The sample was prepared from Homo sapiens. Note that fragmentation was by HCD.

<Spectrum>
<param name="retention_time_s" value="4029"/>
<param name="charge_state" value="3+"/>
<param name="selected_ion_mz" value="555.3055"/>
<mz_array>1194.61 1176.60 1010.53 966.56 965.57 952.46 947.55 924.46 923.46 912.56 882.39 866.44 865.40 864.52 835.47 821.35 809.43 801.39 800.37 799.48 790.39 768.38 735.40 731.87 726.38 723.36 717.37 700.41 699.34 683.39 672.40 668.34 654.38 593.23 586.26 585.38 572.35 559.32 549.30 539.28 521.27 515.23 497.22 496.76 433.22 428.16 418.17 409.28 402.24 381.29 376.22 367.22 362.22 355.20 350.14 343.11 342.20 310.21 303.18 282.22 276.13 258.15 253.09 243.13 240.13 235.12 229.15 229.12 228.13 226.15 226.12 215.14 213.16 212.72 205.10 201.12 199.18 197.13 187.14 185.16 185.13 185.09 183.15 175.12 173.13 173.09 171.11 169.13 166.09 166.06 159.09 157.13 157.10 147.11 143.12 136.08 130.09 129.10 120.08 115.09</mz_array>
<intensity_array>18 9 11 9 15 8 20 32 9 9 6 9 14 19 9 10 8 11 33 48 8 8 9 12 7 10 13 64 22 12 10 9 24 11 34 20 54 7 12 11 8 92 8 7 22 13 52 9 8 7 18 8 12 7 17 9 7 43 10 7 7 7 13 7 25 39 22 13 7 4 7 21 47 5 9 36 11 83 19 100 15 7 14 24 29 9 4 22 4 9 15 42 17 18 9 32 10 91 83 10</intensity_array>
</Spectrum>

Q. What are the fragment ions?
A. [(120.08, "Imm-F"), (166.09, "y1"), (185.16, "a2"), (213.16, "b2"), (342.20, "b3"), (350.14, "internal-PHD"), (355.20, "internal-EKP"), (367.22, "b7-H2O(2+)"), (376.22, "b7(2+)"), (418.17, "y3"), (496.76, "y9-H2O(2+)"), (497.22, "y4-H2O"), (515.23, "y4"), (549.30, "p-H2O(3+)"), (586.26, "y5"), (654.38, "b6"), (699.34, "y6"), (717.37, "y13-H2O(2+)"), (726.38, "y13(2+)"), (864.52, "b8"), (947.55, "b9-H2O"), (965.57, "b9"), (1010.53, "y9"), (1176.60, "y11-H2O"), (1194.61, "y11")]

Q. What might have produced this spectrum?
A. LVEKPSPLTLAPHDF
Probability: 99%

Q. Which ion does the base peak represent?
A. m/z 185.16 is a2: the first 2 residues (LV), charge 1+, minus CO.

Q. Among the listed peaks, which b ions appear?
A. b2, b3, b6, b7, b8 and b9.

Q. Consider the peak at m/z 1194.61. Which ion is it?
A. m/z 1194.61 is labelled y11, which refers to the last 11 residues (PSPLTLAPHDF), charge 1+.